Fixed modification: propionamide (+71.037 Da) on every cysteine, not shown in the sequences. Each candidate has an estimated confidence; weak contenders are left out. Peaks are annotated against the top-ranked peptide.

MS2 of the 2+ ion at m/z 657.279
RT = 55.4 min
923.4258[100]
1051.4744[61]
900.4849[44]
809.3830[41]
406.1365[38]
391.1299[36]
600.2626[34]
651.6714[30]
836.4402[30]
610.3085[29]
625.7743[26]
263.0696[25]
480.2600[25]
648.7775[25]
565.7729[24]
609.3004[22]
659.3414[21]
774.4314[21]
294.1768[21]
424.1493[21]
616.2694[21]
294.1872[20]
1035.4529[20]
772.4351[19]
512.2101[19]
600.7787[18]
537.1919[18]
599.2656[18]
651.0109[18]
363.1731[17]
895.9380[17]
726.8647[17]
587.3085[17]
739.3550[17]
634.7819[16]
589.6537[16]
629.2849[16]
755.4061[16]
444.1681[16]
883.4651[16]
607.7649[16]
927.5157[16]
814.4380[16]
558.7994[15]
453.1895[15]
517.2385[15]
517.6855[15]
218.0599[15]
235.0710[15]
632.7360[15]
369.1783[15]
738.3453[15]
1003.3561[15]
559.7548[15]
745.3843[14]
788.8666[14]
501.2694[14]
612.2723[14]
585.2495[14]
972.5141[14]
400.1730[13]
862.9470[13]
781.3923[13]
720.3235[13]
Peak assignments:
480.26,y3
609.30,y4
738.35,y5
809.38,y6
923.43,y7
1051.47,y8
263.07,b2
391.13,b3
517.24,y8-H2O^2+
512.21,b5-CH4SO
Peptide: N(deam)M(ox)QNAEEWFK [very strong]
PTMs: deamidation on N1 and oxidation on M2; Formula: C57H80N14O20S; Calculated monoisotopic mass: 1312.5394 Da; Matched intensity: 26%; Bonds covered: 6 of 9; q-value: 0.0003; Source protein: Neurofilament light polypeptide (NEFL, P07196); Measured neutral mass: 1312.543 Da

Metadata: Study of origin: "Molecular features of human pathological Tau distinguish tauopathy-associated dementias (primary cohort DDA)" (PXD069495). The analysed material came from Homo sapiens. Recorded for this sample: material: cerebral cortex; clinical group: Alzheimer disease; extract: sarkosyl-insoluble fraction. Proteins were proteolysed with trypsin. For these measurements the instrument was timsTOF Pro.